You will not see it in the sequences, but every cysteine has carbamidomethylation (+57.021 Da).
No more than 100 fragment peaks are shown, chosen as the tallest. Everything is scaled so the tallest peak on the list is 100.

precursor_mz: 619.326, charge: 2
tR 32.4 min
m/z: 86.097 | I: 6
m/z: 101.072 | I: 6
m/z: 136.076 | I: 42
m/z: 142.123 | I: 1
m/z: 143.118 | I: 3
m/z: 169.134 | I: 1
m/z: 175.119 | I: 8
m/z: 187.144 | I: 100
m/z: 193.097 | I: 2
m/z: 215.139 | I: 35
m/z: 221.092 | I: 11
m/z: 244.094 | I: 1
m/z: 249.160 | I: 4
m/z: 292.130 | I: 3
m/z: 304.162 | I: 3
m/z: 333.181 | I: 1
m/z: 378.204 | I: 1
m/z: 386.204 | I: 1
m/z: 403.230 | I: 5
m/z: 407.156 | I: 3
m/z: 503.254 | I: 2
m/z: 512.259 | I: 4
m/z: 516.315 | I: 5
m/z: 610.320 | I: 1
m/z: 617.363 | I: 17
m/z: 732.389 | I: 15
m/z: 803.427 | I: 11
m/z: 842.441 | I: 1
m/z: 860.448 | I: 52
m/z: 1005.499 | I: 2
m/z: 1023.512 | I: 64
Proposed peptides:
#1 TLYGADTIVER | 99%
PTMs: none
Theoretical neutral mass: 1236.6350 Da
Observed mass: 1236.637 Da
Peak assignments: {"86.10": "Imm-L/I", "136.08": "Imm-Y", "175.12": "y1+", "187.14": "a2+", "193.10": "internal YG-CO", "215.14": "b2+", "221.09": "internal YG", "244.09": "internal GAD", "292.13": "internal YGA", "304.16": "y2+", "378.20": "b3+", "386.20": "y3-NH3+", "403.23": "y3+", "407.16": "internal YGAD", "503.25": "y9-H2O++", "512.26": "y9++", "516.32": "y4+", "610.32": "precursor-H2O++", "617.36": "y5+", "732.39": "y6+", "803.43": "y7+", "842.44": "y8-H2O+", "860.45": "y8+", "1005.50": "y9-H2O+", "1023.51": "y9+"}

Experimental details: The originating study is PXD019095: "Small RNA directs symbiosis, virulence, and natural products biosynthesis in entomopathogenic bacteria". This sample is of Photorhabdus laumondii origin. The study examines how the Hfq-dependent small RNA ArcZ controls specialized metabolite production in entomopathogenic bacteria by base-pairing with the mRNA of the repressor HexA. Label-free proteomics of bacterial cell pellets was used alongside transcriptomics to describe the regulon. Enzyme used for proteolysis: trypsin. Note that the instrument was Q Exactive.